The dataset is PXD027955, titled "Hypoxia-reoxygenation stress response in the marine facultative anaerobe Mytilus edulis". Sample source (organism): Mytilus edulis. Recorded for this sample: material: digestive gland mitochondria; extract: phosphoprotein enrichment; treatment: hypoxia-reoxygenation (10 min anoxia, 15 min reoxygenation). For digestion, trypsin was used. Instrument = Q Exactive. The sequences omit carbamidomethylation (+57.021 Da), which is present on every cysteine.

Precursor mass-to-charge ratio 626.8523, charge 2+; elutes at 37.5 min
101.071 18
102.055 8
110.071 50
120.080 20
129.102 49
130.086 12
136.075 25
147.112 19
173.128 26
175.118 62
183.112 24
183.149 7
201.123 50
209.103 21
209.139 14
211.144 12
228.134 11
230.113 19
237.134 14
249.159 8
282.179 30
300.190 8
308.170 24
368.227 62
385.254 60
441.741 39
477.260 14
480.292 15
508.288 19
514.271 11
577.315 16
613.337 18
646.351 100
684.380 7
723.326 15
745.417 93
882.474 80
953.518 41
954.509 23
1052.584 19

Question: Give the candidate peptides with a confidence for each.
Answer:
1. VTVAHVSSSPLR, secure, 99%

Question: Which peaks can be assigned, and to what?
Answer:
y(1) +R 175.118
y(3) +PL 385.254
y(6) +SSS 646.351
y(7) +V 745.417
y(8) +H 882.474
y(8) 2+ 441.741
y(9) +A 953.518
y(9) 2+ 477.260
y(10) +V 1052.584
y(11) 2+ +T 577.315
b(2) +VT 201.123
b(3) +V 300.190
b(5) +AH 508.288
y(3)-NH3 368.227
b(2)-H2O 183.112
b(3)-H2O 282.179
a(2) 173.128
a(5) 480.292
internal PL-CO 183.149
internal AH 209.103
internal HV-CO 209.139
internal PL 211.144
internal HV 237.134
internal VAH 308.170
Imm-H 110.071

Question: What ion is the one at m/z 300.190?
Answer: Ion: b(3). m/z: 300.190. Corresponds to the first 3 residues (VTV), charge 1+.

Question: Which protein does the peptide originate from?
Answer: Uncharacterized protein (MEDL_57122, A0A8S3UMH7), residues 147 to 158.

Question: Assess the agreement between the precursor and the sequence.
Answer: Referenced to the computed m/z of 626.8540, the error is -2.8 ppm.

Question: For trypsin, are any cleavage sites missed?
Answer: Count: 0.